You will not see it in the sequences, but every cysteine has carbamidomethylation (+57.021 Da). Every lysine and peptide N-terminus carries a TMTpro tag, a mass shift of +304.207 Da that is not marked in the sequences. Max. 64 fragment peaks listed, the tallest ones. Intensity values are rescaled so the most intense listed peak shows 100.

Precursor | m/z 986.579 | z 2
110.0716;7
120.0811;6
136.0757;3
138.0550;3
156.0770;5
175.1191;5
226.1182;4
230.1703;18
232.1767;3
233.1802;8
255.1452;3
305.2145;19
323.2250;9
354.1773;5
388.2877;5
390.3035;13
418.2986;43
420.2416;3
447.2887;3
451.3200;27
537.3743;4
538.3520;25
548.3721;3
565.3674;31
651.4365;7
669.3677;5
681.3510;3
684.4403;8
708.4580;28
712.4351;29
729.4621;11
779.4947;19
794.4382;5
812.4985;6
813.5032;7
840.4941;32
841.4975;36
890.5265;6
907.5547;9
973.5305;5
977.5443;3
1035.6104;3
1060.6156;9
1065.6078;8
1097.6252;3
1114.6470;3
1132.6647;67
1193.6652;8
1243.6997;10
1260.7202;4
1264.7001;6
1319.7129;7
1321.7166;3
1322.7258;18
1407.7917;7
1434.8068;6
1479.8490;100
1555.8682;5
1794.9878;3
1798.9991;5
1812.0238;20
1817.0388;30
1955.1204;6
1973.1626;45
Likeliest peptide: LFFQPQQAGLSK
P(correct): 0.99
Chemical formula: C80[13C]14H148N18[15N]4O23
Monoisotopic mass: 1971.1439 Da
Intensity explained: 53%
Bond coverage: 11 of 11
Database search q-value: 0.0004
Taxon: Python bivittatus
Precursor neutral mass: 1971.143 Da
Stretches of unproven order: none
Ion assignments:
110.0716;7 ?
120.0811;6 imm(F)
136.0757;3 ?
138.0550;3 ?
156.0770;5 ?
175.1191;5 ?
226.1182;4 QP internal
230.1703;18 ?
232.1767;3 ?
233.1802;8 ?
255.1452;3 ?
305.2145;19 cleaved tag
323.2250;9 ?
354.1773;5 QPQ internal
388.2877;5 ?
390.3035;13 a1+
418.2986;43 b1+
420.2416;3 ?
447.2887;3 ?
451.3200;27 y1+
537.3743;4 a2+
538.3520;25 y2+
548.3721;3 ?
565.3674;31 b2+
651.4365;7 y3+
669.3677;5 ?
681.3510;3 ?
684.4403;8 a3+
708.4580;28 y4+
712.4351;29 b3+
729.4621;11 ?
779.4947;19 y5+
794.4382;5 ?
812.4985;6 a4+
813.5032;7 ?
840.4941;32 b4+
841.4975;36 ?
890.5265;6 y6-NH3+
907.5547;9 y6+
973.5305;5 ?
977.5443;3 ?
1035.6104;3 y7+
1060.6156;9 ?
1065.6078;8 b6+
1097.6252;3 ?
1114.6470;3 y8-H2O+
1132.6647;67 y8+
1193.6652;8 b7+
1243.6997;10 y9-NH3+
1260.7202;4 y9+
1264.7001;6 b8+
1319.7129;7 ?
1321.7166;3 b9+
1322.7258;18 ?
1407.7917;7 y10+
1434.8068;6 b10+
1479.8490;100 ?
1555.8682;5 ?
1794.9878;3 ?
1798.9991;5 ?
1812.0238;20 ?
1817.0388;30 ?
1955.1204;6 ?
1973.1626;45 ?

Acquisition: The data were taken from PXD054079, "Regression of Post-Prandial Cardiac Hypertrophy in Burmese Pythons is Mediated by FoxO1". Sample species: Python bivittatus. Sample conditions: material: heart ventricle tissue; mixed: pooled feeding timepoints (TMT multiplex). Protein cleavage by trypsin. Instrument used: Q Exactive HF-X. Fragment peaks have been charge-reduced to 1+ wherever their charge could be determined.